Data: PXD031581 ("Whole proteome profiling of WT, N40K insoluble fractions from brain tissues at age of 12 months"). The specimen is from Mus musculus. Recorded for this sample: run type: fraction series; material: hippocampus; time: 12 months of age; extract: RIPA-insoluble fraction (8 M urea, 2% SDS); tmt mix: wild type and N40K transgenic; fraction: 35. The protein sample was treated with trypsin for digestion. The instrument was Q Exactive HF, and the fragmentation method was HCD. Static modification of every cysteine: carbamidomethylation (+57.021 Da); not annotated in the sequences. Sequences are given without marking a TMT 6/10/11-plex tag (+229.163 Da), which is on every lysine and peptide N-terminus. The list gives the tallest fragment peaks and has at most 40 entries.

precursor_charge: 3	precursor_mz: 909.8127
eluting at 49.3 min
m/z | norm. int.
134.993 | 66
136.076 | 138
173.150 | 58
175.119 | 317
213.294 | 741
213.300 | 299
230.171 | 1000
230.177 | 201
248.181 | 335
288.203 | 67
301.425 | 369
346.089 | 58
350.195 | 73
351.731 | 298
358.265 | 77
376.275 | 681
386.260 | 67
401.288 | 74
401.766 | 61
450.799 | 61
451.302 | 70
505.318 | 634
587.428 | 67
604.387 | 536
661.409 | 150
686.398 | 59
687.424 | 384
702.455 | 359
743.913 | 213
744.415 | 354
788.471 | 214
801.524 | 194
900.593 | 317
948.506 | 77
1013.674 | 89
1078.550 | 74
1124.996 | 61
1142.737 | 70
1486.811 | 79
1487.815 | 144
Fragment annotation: 230.171 (whole tag); 376.275 (y1); 505.318 (y2); 604.387 (y3); 687.424 (y4-CH4SO); 702.455 (b2); 744.415 (b9++ 13C); 900.593 (b4); 351.731 (b2++); 788.471 (y5-CH4SO); 743.913 (b9++); 801.524 (b3); 1487.815 (b9 13C); 1013.674 (b5); 1486.811 (b9); 948.506 (y6-CH4SO); 358.265 (y1-H2O); 451.302 (b4++ 13C); 587.428 (b1); 450.799 (b4++); 686.398 (b8++); 346.089 (DDD internal)
Hits: {"KDVVIQDDDVECTM(ox)VEK picked at isotope +1": 0.90}
Modified residues: oxidation on M14
Molecular formula: C107[13C]12H199N24[15N]3O40S2
Calculated mass: 2725.4123 Da
Order taken from the database: Q6-D8, V10-M14